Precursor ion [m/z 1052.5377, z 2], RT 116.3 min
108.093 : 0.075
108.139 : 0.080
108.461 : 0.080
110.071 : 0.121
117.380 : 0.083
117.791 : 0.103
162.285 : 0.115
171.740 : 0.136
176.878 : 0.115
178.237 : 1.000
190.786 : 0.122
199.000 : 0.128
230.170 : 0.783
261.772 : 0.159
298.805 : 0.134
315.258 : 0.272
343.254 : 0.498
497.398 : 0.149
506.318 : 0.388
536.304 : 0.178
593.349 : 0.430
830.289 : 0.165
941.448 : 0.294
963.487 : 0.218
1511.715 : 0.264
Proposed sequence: [+229.1629]-LYSPTGDTVEFEC[+57.0215]K[+229.1629]
Estimated probability: 0.90
Modifications: a TMT 6/10/11-plex tag on the N-terminus, carbamidomethylation on C13 and a TMT 6/10/11-plex tag on K14
Precursor error: +0.4 ppm
Matched intensity: 55%
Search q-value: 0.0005
Protein's organism: Felis catus
Peaks accounted for: cleaved tag (230.170), a1 (315.258), b1 (343.254), b2 (506.318), y2 (536.304), b3 (593.349), y5 (941.448), b7 (963.487), y11 (1511.715)

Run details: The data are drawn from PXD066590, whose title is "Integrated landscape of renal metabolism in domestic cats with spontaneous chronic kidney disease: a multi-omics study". organism=Felis catus. Conditions of this sample: material: kidney cortex. The digest was prepared with trypsin. Instrument of acquisition: Orbitrap Fusion Lumos.